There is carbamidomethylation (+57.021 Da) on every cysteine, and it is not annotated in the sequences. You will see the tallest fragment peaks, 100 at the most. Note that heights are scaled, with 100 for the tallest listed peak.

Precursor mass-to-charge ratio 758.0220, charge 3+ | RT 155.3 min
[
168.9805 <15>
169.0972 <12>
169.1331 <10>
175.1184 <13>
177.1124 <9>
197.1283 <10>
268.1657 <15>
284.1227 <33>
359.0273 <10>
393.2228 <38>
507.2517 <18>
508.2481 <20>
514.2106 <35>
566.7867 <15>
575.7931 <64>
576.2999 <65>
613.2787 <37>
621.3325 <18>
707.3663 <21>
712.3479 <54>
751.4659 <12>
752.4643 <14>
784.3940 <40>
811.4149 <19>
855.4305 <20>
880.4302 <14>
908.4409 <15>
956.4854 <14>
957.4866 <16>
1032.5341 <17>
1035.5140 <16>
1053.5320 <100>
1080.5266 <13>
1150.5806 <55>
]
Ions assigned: y9 at 1053.5320, y10^2 isotope at 576.2999, y10^2 at 575.7931, y10 at 1150.5806, y6 at 784.3940, y3 at 393.2228, int PAD at 284.1227, y7 at 855.4305, y4 at 508.2481, y5 at 621.3325, y9-H2O at 1035.5140, y8 isotope at 957.4866, b3 at 268.1657, y10-H2O^2 at 566.7867, y8 at 956.4854, y1 at 175.1184, int PA at 169.0972, a2 at 169.1331, b2 at 197.1283
Putative peptide: VPADT[Phospho]EVVCAPPTAYIDFAR
ID confidence: 0.85
Formula: C98H151N24O34PS | Monoisotopic mass: 2271.0283 Da | Precursor error: +7.0 ppm | Share of listed intensity explained: 66% | Backbone bonds with an ion: 11 of 19 | Taxon: Macaca mulatta | Stretches of unproven order: V1-P2, D4-A10, F18-A19

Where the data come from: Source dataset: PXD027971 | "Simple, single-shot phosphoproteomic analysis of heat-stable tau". Species in the dataset: Macaca mulatta and Rattus norvegicus. Heat-stable (boiled, high salt, beta-mercaptoethanol) brain lysate; DTT or TCEP reduction, iodoacetamide alkylation, trypsin digestion, C18 desalting; total or TiO2-enriched phosphopeptides; nanoAcquity C18 140 min gradient, Q Exactive Plus, top-20 DDA HCD. Recorded for this sample: material: dorsolateral prefrontal cortex; time: 7 years of age; age group: young; extract: heat-stable fraction, total lysate (unenriched). Enzymatic digestion was performed using trypsin.